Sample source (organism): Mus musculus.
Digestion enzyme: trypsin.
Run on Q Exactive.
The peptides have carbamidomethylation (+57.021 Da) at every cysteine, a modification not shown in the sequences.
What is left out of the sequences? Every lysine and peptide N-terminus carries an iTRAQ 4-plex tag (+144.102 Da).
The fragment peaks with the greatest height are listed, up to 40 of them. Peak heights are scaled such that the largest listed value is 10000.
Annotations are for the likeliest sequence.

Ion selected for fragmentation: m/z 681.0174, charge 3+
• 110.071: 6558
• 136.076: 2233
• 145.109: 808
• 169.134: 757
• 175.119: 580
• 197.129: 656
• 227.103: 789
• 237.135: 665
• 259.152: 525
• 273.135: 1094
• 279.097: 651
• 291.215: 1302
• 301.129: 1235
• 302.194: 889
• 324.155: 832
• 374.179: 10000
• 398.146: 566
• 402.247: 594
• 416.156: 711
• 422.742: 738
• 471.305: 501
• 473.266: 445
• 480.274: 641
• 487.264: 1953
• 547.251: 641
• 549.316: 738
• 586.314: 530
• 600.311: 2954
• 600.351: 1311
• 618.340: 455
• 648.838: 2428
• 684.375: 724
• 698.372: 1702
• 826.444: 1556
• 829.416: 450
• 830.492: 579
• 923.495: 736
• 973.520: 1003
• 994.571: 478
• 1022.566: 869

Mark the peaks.
547.251 y4 | 259.152 b2 +GG | 374.179 b3 +D | 422.742 b6++ +PTK | 973.520 b7 +E | 487.264 b7++ | 600.311 b9++ +PE | 648.838 b10++ +P | 698.372 b11++ +V | 169.134 internal-PV-CO | 197.129 internal-PV | 227.103 internal-EP | 237.135 internal-VH | 273.135 internal-HY-CO | 279.097 internal-YD | 301.129 internal-HY | 324.155 internal-PEP | 402.247 internal-KE | 416.156 internal-HYD | 471.305 internal-PTK | 600.351 internal-PTKE | 826.444 internal-PTKEPE | 110.071 immonium H | 136.076 immonium Y | 145.109 whole tag

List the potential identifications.
GGDPTKEPEPVVHYDI [high]

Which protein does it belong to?
NADH dehydrogenase [ubiquinone] 1 beta subcomplex subunit 8, mitochondrial (Ndufb8, Q9D6J5), residues 171 to 186.

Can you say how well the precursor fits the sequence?
A theoretical m/z of 681.0209 puts the error at -5.1 ppm.

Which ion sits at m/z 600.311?
The ion b9++ accounts for m/z 600.311: the first 9 residues (GGDPTKEPE), charge 2+.